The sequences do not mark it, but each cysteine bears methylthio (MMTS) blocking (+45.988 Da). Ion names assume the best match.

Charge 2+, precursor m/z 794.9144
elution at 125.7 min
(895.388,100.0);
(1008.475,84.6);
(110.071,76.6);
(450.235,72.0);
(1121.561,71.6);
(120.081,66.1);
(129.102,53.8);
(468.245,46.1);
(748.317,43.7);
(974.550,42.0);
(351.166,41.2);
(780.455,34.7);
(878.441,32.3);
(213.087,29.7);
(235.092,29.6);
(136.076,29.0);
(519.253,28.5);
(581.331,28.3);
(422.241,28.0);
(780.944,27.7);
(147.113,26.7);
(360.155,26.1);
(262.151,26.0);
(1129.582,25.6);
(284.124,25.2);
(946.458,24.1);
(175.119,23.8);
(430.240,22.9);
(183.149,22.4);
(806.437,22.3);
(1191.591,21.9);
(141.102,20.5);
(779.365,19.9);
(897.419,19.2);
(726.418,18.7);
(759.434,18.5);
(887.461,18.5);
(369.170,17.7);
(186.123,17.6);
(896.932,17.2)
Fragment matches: y_1 175.119, y_5 519.253, y_7 748.317, y_8 895.388, y_9 1008.475, y_10 1121.561, b_5 468.245, b_6 581.331, b_4-H2O 351.166, b_5-H2O 450.235, imm(F) 120.081
Sequence: [-17.0265]-QGLSVLLFNDGTEGR
Confidence in the match: 0.90
Formula: C69H109N19O24 | Theoretical neutral mass: 1587.7893 Da | Intensity explained: 43% | Protein: Phosphoacetylglucosamine mutase (Pgm3, A6I1U8) | Species: Rattus norvegicus | Residues the ladder does not order: Q1-V5, N9-D10, G11-G14

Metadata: The sample comes from Rattus norvegicus. Recorded for this sample: strain: BXH6 recombinant inbred; material: liver; genotype: Tuft1 nonsense mutant. The protease here was trypsin. For these measurements the instrument was Orbitrap Exploris 480 and fragmentation was done by HCD.